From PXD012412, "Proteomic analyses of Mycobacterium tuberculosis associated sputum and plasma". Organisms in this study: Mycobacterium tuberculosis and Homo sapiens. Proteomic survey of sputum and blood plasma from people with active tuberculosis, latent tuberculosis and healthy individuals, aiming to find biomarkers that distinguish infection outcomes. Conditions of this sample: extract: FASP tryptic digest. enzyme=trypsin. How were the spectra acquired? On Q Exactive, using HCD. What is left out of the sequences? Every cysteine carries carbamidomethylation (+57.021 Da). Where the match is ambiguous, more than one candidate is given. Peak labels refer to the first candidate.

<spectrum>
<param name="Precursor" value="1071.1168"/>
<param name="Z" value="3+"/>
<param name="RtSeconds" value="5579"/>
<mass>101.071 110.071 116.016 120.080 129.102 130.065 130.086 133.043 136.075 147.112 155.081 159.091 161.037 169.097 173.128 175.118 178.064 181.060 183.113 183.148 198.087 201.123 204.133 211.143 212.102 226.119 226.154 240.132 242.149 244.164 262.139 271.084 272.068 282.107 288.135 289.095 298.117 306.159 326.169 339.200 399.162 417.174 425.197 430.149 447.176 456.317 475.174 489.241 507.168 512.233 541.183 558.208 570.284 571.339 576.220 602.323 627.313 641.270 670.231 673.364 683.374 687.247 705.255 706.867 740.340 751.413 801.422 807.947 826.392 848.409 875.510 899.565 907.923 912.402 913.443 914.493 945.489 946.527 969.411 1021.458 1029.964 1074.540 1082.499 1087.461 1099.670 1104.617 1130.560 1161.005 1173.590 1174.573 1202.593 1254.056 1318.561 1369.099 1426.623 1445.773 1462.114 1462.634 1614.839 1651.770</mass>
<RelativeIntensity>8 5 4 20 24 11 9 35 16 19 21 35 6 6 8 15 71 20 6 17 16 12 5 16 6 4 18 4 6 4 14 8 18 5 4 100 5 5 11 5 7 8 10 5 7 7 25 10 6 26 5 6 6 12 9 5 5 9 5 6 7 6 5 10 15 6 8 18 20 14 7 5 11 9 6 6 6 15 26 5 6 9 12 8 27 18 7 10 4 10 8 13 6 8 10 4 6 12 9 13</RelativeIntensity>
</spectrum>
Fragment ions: 147.112 [y1]; 262.139 [y2]; 425.197 [y3]; 512.233 [y4]; 641.270 [y5]; 740.340 [y6]; 912.402 [y8]; 969.411 [y9]; 1082.499 [y10]; 1426.623 [y13]; 1651.770 [y15]; 826.392 [y15^2]; 907.923 [y16^2]; 1029.964 [y18^2]; 1087.461 [y19^2]; 1161.005 [y20^2]; 1254.056 [y21^2]; 1318.561 [y22^2]; 1369.099 [y23^2]; 1462.114 [y24^2]; 289.095 [b2]; 475.174 [b3]; 576.220 [b4]; 705.255 [b5]; 129.102 [y1-H2O]; 130.086 [y1-NH3]; 1021.458 [y18-NH3^2]; 271.084 [b2-H2O]; 272.068 [b2-NH3]; 558.208 [b4-H2O]; 687.247 [b5-H2O]; 133.043 [a1]; 447.176 [a3]; 226.154 [int. PK]; 242.149 [int. QL]; 288.135 [int. WT]; 399.162 [int. WTE-H2O]; 417.174 [int. WTE]; 507.168 [int. FDED]; 570.284 [int. PKSEQ]; 683.374 [int. PKSEQL]; 101.071 [immonium Q]; 120.080 [immonium F]; 136.075 [immonium Y]; 159.091 [immonium W]
Rank 1: CQWTEWFDEDYPKSEQLGGDVESYDK
How sure: 99%
Modifications: only the fixed ones; Elemental formula: C142H195N33O51S; Monoisotopic mass: 3210.3400 Da; Precursor mass error: -3.6 ppm; Intensity explained: 54%; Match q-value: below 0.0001; Taxon: Homo sapiens